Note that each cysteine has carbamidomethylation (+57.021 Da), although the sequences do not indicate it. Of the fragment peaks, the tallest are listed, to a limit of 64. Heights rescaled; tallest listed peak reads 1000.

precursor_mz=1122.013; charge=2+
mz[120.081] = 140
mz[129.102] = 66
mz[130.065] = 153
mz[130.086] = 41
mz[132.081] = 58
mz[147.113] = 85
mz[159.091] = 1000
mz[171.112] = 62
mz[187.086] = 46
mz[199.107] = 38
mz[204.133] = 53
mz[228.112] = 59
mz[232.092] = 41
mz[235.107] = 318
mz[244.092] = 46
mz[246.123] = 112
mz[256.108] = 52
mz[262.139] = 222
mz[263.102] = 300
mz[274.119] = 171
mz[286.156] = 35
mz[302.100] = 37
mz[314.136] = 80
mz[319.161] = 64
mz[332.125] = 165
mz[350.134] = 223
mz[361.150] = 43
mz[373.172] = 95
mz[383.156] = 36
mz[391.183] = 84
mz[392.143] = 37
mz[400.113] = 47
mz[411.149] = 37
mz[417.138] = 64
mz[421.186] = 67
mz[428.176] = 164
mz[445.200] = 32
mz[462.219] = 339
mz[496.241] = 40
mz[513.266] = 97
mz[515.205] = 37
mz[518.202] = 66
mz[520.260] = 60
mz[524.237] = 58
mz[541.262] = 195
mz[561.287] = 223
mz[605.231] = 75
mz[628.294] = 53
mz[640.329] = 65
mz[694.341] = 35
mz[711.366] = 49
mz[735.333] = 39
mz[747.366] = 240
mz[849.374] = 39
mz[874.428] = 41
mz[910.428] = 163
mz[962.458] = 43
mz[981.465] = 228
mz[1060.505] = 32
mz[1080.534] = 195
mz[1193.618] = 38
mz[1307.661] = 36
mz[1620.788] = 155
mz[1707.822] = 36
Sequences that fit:
1. DFSWSPTDNIVAYWVAEDK [99%]
PTMs: none | Explained intensity: 80% | Cleavages seen: 15 of 18 | Residues the ladder does not order: D1-F2, P6-D8
Peak identities: imm(F) 120.081 | y1-18 129.102 | y1-17 130.086 | y1 147.113 | imm(W) 159.091 | internal-VA 171.112 | internal-PT 199.107 | a2 235.107 | internal-SW-28 246.123 | internal-SW-18 256.108 | y2 262.139 | b2 263.102 | internal-SW 274.119 | internal-WV 286.156 | internal-PTD 314.136 | b3-18 332.125 | b3 350.134 | internal-SWS 361.150 | y3-18 373.172 | y3 391.183 | internal-FSW 421.186 | internal-PTDN 428.176 | y4 462.219 | b4-18 518.202 | internal-PTDNI 541.262 | y5 561.287 | b5-18 605.231 | internal-PTDNIV 640.329 | y6 747.366 | y7 910.428 | y8 981.465 | y9 1080.534 | y10 1193.618 | y11 1307.661 | y14 1620.788 | y15 1707.822

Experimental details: The study covers Spodoptera frugiperda and Trichoplusia ni. Experimental condition: strain: Sf21; material: cells; extract: tryptic peptides, high pH reversed-phase prefractionated; method: MaxQuant Andromeda peak list, HCD FTMS. Proteins were digested with trypsin. Where isotope peaks gave a fragment's charge, it was converted to its singly charged m/z.